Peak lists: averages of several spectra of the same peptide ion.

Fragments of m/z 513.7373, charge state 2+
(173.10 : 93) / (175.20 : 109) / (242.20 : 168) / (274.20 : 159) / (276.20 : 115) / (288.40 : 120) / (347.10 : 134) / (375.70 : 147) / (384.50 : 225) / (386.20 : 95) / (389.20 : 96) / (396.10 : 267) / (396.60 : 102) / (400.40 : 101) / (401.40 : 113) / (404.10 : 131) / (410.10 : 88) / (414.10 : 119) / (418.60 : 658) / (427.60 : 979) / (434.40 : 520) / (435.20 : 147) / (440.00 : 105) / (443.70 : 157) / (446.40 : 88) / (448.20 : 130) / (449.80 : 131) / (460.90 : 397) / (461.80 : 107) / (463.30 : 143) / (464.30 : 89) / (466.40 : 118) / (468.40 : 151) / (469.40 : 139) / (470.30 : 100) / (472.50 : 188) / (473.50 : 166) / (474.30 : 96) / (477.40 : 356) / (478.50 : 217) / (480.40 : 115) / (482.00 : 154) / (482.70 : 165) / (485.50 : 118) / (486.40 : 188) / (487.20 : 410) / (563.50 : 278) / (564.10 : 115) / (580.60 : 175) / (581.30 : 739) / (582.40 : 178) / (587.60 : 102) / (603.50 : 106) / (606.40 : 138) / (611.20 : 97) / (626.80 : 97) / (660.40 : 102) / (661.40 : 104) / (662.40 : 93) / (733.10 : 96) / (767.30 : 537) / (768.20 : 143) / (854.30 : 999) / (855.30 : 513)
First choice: TASWM[Oxidation]SATR - very strong
Chemical formula: C42H67N13O15S; Intensity explained: 40%; Species: Schizosaccharomyces pombe; Order taken from the database: T1-A2
Peak annotations:
173.10  b_2
175.20  y_1
242.20  b_3-H2O
276.20  y_2
347.10  y_3
427.60  y_7++
434.40  y_4
435.20  y_4 iso1
581.30  y_5
582.40  y_5 iso1
767.30  y_6
768.20  y_6 iso1
854.30  y_7
855.30  y_7 iso1

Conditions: Sample species: Schizosaccharomyces pombe. Ions fragmented via CID. Low-resolution MS/MS; allow 0.5 m/z on fragment masses.